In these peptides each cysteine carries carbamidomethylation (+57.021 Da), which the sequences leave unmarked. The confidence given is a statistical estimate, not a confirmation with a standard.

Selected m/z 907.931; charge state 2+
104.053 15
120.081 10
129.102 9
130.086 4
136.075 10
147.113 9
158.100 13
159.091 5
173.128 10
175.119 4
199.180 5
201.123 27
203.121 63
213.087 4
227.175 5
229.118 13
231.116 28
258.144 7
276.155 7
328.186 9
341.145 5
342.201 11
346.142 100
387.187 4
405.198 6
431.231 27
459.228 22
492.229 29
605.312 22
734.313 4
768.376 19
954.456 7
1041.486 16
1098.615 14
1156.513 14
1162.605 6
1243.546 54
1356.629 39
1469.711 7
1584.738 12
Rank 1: MVEVLSDSWYLSEEK
Estimated confidence: high
Modified residues: none | Formula: C81H123N17O28S | Calculated monoisotopic mass: 1813.8444 Da | Intensity explained: 74% | Backbone bonds with an ion: 12 of 14 | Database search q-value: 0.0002 | Neutral mass: 1813.847 Da | Order not shown by the fragments: M1-V2, E3-V4
Peak labels: 104.053: Imm-M, 129.102: y1-18, 130.086: y1-17, 136.075: Imm-Y, 147.113: y1, 159.091: Imm-W, 173.128: internal LS-28, 201.123: internal LS, 203.121: a2, 229.118: internal VE, 231.116: b2, 258.144: y2-18, 276.155: y2, 328.186: internal VEV, 342.201: internal EVL, 387.187: y3-18, 405.198: y3, 431.231: a4, 459.228: b4, 492.229: y4, 605.312: y5, 768.376: y6, 954.456: y7, 1041.486: y8, 1156.513: y9, 1243.546: y10, 1356.629: y11, 1584.738: y13

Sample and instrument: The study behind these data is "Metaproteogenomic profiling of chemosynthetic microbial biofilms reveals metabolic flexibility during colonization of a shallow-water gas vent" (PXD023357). Sample conditions: organism: microbial mat metagenome (Epsilon- and Gammaproteobacteria); material: filamentous microbial biofilm; setting: shallow-water marine gas vent, about 3 m depth; extract: total protein, Laemmli buffer and urea, in-gel trypsin digest; method: label-free nanoLC-MS/MS, C18, Q Exactive HF, data-dependent acquisition. The digest was prepared with trypsin.